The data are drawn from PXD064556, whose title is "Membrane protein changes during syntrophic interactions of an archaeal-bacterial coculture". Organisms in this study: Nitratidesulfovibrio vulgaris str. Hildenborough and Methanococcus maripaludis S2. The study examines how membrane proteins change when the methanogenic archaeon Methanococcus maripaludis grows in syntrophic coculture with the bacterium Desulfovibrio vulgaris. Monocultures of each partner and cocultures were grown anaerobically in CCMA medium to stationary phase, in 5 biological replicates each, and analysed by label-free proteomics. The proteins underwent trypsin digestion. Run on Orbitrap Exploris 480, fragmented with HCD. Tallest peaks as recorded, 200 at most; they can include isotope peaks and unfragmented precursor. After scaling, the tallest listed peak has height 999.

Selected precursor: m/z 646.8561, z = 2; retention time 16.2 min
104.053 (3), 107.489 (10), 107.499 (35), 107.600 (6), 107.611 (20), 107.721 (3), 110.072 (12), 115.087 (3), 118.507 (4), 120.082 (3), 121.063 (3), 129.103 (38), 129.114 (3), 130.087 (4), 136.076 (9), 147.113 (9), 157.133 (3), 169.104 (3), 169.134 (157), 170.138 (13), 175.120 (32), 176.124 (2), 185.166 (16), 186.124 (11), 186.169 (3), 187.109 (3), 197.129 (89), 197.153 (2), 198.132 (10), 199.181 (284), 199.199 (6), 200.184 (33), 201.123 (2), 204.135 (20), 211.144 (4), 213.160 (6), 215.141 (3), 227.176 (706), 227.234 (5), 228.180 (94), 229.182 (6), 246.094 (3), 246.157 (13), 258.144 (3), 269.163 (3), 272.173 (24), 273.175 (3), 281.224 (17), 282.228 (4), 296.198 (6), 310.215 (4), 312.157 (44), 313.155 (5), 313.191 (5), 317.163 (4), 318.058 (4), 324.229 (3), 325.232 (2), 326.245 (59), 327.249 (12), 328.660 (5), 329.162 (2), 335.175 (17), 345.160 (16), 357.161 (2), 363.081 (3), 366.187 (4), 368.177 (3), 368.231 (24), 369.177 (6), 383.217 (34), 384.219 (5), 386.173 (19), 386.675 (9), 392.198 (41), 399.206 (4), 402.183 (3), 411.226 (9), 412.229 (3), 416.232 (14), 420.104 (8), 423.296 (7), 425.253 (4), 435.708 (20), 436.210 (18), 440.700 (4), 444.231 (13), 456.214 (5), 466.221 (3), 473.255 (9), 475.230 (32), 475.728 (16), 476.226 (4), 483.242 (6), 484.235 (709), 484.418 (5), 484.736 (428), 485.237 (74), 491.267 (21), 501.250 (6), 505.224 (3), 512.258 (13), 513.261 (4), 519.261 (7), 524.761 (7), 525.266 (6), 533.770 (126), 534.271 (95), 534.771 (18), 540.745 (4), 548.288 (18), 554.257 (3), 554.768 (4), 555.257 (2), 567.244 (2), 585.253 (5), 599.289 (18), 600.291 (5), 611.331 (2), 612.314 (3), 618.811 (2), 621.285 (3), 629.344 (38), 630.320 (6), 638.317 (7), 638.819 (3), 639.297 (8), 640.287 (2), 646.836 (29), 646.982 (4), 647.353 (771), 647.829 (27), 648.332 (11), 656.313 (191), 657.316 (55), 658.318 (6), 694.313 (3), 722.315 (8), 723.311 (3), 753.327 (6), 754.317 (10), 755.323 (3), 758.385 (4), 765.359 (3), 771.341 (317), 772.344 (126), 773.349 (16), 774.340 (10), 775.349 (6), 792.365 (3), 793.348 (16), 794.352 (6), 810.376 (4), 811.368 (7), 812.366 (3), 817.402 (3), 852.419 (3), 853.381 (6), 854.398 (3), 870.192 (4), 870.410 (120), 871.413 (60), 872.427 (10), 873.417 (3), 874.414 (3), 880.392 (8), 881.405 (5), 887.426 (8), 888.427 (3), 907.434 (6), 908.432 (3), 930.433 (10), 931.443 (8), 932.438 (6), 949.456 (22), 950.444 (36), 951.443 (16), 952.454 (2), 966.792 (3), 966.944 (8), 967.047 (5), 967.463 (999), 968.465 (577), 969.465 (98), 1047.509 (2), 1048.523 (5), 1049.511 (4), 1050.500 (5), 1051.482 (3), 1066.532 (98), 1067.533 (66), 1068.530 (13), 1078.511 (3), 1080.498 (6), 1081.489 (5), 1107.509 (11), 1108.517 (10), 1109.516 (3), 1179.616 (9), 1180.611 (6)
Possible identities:
- ILVPVDGSEHAR (99%)
Modifications: none
Calculated monoisotopic mass: 1291.6884 Da
Precursor mass error: +7.1 ppm
Matched intensity: 79%
Cleavages seen: 11 of 11
Species: Nitratidesulfovibrio vulgaris
Measured neutral mass: 1291.698 Da
Assignments:
175.12: y1+
246.16: y2+
383.22: y3+
512.26: y4+
599.29: y5+
656.31: y6+
328.66: y6++
771.34: y7+
386.17: y7++
870.41: y8+
435.71: y8++
967.46: y9+
484.24: y9++
1066.53: y10+
533.77: y10++
1179.62: y11+
227.18: b2+
326.25: b3+
423.30: b4+
366.19: y3-NH3+
753.33: y7-H2O+
754.32: y7-NH3+
853.38: y8-NH3+
949.46: y9-H2O+
950.44: y9-NH3+
475.23: y9-H2O++
1048.52: y10-H2O+
1049.51: y10-NH3+
524.76: y10-H2O++
199.18: a2+
169.13: internal VP-CO
185.17: internal LV-CO
197.13: internal VP
213.16: internal LV
296.20: internal VPV
310.22: internal LVP
312.16: internal PVD
369.18: internal PVDG
411.23: internal VPVD
585.25: internal PVDGSE
110.07: immonium H
129.11: immonium R
170.14: internal VP-CO M+1
176.12: y1+ M+1
186.17: internal LV-CO M+1
198.13: internal VP M+1
200.18: a2+ M+1
228.18: b2+ M+1
229.18: b2+ M+2
327.25: b3+ M+1
329.16: y6++ M+1
384.22: y3+ M+1
386.68: y7++ M+1
412.23: internal VPVD M+1
436.21: y8++ M+1
475.73: y9-H2O++ M+1
476.23: y9-H2O++ M+2
484.74: y9++ M+1
485.24: y9++ M+2
513.26: y4+ M+1
525.27: y10-H2O++ M+1
534.27: y10++ M+1
534.77: y10++ M+2
600.29: y5+ M+1
657.32: y6+ M+1
658.32: y6+ M+2
755.32: y7-NH3+ M+1
772.34: y7+ M+1
773.35: y7+ M+2
871.41: y8+ M+1
951.44: y9-NH3+ M+1
952.45: y9-NH3+ M+2
968.47: y9+ M+1
969.47: y9+ M+2
1067.53: y10+ M+1
1068.53: y10+ M+2
1180.61: y11+ M+1